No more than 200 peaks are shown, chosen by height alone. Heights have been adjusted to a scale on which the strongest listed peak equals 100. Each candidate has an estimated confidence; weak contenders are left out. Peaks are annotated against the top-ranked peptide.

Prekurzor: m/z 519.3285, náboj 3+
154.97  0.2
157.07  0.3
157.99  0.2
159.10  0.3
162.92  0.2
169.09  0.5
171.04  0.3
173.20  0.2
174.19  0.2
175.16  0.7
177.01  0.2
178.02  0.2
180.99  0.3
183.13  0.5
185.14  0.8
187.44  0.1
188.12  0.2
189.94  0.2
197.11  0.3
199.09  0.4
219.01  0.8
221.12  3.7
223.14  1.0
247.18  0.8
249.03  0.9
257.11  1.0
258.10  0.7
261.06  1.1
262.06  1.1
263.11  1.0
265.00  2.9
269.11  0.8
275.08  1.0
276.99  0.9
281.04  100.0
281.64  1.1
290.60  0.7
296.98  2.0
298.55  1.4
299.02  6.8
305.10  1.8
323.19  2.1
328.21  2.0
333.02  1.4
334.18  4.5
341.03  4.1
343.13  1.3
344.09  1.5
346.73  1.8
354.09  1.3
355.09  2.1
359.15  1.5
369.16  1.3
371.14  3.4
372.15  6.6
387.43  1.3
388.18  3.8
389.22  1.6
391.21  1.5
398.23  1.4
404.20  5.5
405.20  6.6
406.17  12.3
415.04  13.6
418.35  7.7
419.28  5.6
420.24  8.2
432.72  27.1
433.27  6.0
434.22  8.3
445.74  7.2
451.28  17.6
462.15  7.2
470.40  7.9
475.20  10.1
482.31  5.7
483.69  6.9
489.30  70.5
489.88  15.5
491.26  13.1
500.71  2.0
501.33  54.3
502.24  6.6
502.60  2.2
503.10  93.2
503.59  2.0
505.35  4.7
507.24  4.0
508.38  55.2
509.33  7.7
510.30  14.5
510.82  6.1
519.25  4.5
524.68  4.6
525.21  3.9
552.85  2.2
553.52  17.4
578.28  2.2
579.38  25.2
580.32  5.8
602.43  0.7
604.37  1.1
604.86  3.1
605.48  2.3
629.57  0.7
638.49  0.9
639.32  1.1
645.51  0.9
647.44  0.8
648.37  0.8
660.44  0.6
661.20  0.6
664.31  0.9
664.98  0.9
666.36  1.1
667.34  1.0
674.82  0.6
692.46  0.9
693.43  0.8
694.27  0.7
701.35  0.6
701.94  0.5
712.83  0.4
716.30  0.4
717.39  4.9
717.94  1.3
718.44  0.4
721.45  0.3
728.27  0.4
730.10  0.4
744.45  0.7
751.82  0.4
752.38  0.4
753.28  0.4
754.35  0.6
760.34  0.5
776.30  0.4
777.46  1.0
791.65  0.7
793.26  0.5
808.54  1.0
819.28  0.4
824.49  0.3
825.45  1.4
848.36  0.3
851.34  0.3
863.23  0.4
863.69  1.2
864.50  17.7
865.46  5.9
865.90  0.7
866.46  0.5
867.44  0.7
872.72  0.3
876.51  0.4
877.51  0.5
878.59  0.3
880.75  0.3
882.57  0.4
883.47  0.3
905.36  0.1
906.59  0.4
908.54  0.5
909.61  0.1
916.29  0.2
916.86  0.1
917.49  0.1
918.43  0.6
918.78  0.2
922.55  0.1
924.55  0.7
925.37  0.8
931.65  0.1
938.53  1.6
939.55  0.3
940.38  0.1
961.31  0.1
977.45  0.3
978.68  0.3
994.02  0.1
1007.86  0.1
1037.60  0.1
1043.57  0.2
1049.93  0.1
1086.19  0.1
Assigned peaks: y1 +K[TMTpro] at 451.28, y2 +G at 508.38, y3 +A at 579.38, y5^2+ +FL at 420.24, b4 at 717.39, b5 +F at 864.50, b5^2+ at 432.72, b8^2+ +LAG at 553.52, y1-NH3 at 434.22, y2-NH3 at 491.26, b2 or b6^2+ at 489.30, y2 iso1 at 509.33, y3 iso1 at 580.32, b5 iso1 at 865.46
Rank 1: [TMTpro]-ALLDFLAGK[TMTpro]
Conf.: firm
Runners-up: none
Mass error: +0.4 ppm
Bond coverage: 5 of 8
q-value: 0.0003
From protein: Thiamin ABC transporter, substrate-binding component (KY5_5798, A0A291QH25)
Position in protein: 293-301
Organism: Streptomyces formicae
Measured neutral mass: 1554.964 Da
Stretches of unproven order: A1-D4

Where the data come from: Organism: Streptomyces formicae. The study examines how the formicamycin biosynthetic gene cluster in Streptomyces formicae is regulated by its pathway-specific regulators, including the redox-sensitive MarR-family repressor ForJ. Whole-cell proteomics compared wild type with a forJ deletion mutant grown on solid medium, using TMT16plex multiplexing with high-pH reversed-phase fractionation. Proteolysis was carried out with trypsin. Mass spectrometer: Orbitrap Eclipse. Fragmentation method: CID. Low-resolution MS/MS; allow 0.5 m/z on fragment masses.